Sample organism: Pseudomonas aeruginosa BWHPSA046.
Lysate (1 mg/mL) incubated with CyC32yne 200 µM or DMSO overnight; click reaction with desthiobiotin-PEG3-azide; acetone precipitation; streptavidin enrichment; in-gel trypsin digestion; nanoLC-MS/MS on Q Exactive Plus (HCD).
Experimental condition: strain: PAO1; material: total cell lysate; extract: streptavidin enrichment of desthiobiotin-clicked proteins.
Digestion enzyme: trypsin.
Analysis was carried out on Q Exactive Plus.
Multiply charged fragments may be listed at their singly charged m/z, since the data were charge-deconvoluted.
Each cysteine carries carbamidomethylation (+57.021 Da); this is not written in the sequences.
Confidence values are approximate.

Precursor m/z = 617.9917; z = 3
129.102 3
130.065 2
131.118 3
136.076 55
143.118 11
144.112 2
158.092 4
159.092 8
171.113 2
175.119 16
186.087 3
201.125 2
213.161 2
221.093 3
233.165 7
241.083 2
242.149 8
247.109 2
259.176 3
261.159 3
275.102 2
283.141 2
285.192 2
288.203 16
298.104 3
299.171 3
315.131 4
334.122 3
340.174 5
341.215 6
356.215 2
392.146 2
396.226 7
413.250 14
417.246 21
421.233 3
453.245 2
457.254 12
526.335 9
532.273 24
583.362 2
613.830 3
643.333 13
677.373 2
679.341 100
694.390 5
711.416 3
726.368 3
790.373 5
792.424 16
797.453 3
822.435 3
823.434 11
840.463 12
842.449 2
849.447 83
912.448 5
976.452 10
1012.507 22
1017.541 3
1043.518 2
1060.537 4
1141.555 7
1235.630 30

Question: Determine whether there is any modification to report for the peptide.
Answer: Yes, it is modified: carbamylation on K3.

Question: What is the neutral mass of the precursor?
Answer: Multiplying (m/z − 1.00728) by 3 gives a neutral mass of 1850.953 Da.

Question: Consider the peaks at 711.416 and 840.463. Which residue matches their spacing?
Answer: The gap amounts to 129.047; the matching residue is glutamate (E) at residue mass 129.043.

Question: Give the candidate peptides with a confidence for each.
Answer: LQK(carb)IGQEYGIFDEIR (strong, 90%)

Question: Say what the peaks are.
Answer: 679.341 [y5] | 849.447 [y7] | 136.076 [Y immonium] | 532.273 [y4] | 1012.507 [y8] | 417.246 [y3] | 792.424 [y6] | 288.203 [y2] | 175.119 [y1] | 413.250 [b3] | 840.463 [b7] | 823.434 [b7-17] | 143.118 [int(IG-28)] | 526.335 [b4] | 242.149 [b2] | 396.226 [b3-17] | 233.165 [int(IF-28)] | 1141.555 [y9] | 694.390 [b6-17] | 340.174 [y5^2] | 1060.537 [b9] | 158.092 [y1-17] | 315.131 [int(GQE)] | 299.171 [int(IGQ)] | 711.416 [b6] | 186.087 [int(GQ)] | 261.159 [int(IF)] | 822.435 [b7-18] | 221.093 [int(YG)] | 356.215 [b6^2] | 171.113 [int(IG)] | 285.192 [int(K(carb)I)] | 392.146 [int(FDE)] | 1043.518 [b9-17] | 583.362 [b5]